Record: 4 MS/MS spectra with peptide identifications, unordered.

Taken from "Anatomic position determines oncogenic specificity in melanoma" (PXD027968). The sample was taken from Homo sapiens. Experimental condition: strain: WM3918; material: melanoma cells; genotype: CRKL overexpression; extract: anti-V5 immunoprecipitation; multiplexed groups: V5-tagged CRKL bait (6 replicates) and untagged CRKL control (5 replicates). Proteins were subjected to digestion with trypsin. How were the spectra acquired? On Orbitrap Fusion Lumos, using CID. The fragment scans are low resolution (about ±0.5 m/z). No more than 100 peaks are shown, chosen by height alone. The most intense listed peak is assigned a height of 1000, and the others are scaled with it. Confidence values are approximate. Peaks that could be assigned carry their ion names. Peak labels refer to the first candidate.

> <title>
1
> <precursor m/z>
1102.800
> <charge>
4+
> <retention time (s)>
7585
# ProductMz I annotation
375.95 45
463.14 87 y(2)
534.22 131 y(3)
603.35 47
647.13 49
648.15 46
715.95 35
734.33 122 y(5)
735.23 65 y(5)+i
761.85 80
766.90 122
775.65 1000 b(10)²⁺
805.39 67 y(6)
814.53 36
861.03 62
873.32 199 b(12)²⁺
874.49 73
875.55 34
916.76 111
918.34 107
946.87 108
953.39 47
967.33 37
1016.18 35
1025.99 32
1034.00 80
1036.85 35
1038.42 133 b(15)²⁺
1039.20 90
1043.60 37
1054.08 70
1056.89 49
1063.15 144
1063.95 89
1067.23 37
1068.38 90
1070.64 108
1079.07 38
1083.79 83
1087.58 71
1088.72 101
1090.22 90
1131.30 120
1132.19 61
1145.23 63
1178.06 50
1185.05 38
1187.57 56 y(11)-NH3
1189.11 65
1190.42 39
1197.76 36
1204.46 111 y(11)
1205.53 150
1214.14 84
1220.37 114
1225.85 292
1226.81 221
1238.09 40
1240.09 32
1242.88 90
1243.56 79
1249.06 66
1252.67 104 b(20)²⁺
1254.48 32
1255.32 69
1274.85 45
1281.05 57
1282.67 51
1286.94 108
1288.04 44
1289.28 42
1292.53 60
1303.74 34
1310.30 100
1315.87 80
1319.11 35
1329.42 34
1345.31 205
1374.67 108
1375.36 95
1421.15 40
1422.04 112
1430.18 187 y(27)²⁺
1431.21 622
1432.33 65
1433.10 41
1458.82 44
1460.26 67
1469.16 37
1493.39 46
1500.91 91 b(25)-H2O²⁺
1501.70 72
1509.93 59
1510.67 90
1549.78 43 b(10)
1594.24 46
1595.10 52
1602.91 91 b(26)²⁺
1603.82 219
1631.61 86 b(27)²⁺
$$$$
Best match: [TMT6plex]-NSNWESSASK[TMT6plex]PVSGWGEGGQNEIGTWGNGGNASLASK[TMT6plex] (confidence 99%)

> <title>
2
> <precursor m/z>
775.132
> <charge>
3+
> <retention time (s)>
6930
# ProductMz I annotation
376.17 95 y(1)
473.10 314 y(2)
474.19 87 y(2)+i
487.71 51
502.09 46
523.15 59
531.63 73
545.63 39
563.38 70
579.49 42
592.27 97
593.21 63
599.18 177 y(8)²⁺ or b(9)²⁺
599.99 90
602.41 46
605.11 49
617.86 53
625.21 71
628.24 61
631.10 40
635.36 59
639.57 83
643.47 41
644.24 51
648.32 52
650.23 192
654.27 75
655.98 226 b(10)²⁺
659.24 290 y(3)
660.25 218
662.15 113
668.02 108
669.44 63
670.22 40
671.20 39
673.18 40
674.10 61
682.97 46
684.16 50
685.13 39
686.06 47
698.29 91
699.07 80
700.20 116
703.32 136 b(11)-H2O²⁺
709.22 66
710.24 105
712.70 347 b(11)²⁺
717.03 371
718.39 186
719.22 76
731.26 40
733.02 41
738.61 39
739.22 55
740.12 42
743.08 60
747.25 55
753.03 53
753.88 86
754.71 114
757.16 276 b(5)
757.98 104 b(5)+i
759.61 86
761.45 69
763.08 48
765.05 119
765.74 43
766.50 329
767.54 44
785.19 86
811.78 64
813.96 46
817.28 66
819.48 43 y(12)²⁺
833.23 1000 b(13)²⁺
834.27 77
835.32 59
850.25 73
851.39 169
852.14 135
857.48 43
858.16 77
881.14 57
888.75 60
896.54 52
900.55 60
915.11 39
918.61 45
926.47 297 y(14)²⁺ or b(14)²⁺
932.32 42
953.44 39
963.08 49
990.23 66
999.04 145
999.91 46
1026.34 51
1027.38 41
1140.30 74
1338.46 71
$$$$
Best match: [TMT6plex]-LEDVAQLQALLQIWPK[TMT6plex] (confidence 90%)

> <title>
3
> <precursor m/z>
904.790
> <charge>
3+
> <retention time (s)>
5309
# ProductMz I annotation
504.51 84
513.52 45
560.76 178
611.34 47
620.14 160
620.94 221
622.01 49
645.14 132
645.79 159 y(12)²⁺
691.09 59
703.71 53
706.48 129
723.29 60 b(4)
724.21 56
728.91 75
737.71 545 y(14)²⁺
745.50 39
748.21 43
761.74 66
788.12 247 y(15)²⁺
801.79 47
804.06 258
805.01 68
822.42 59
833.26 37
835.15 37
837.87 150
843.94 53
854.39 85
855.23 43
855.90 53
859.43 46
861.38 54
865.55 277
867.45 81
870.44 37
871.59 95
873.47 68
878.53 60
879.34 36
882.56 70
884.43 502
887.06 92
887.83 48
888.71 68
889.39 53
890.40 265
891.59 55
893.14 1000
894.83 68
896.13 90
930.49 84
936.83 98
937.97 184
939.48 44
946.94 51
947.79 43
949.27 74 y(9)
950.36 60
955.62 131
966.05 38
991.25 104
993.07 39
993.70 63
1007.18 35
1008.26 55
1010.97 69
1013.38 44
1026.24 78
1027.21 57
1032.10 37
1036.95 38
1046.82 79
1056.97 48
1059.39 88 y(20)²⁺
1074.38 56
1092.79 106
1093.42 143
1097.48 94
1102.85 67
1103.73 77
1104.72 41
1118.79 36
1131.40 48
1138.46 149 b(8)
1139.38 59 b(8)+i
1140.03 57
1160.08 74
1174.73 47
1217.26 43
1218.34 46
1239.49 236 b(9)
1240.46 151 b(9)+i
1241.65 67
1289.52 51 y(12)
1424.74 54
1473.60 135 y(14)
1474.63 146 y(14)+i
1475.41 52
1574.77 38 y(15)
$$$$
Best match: [TMT6plex]-FFAQSQSLTPSPGWQSLGSSQSR (confidence 90%)

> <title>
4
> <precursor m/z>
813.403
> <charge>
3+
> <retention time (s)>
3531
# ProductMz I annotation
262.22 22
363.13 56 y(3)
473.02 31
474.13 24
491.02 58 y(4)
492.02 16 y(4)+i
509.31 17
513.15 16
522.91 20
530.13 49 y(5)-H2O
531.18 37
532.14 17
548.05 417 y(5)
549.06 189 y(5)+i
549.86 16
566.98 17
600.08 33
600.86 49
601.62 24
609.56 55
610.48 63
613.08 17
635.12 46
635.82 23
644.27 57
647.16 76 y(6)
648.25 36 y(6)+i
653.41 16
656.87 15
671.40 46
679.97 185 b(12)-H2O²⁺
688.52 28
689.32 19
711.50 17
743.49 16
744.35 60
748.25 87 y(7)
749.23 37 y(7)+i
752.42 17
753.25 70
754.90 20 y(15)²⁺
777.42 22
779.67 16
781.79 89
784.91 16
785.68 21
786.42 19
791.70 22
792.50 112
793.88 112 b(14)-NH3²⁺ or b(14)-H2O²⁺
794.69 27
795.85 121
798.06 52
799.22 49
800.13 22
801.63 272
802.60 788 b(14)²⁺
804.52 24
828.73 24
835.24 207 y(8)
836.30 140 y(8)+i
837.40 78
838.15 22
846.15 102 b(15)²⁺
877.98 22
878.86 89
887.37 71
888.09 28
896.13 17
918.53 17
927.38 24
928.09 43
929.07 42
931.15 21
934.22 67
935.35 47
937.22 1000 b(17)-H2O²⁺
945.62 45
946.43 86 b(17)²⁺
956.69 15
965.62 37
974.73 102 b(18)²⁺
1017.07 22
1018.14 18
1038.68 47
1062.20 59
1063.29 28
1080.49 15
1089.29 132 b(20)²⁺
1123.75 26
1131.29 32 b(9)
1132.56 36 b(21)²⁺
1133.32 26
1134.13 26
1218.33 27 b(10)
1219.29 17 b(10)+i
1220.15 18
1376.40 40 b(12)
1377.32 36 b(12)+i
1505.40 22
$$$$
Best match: [TMT6plex]-GALETDNSNSSAQVSTVGQTSR (confidence 99%)